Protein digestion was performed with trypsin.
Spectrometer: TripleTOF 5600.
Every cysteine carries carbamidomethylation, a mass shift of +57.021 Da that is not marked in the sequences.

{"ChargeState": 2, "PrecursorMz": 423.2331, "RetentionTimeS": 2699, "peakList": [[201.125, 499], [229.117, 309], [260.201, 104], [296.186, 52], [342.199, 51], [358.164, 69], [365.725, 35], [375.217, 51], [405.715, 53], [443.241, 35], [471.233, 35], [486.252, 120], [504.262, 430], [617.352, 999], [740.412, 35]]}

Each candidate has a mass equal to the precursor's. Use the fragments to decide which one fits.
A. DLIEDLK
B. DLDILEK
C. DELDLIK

Answer: A (DLIEDLK).

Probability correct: 99%
Fragment assignments: 201.125: a2, 229.117: b2, 260.201: y2, 342.199: b3, 365.725: y6 2+, 375.217: y3, 486.252: y4-H2O, 504.262: y4, 617.352: y5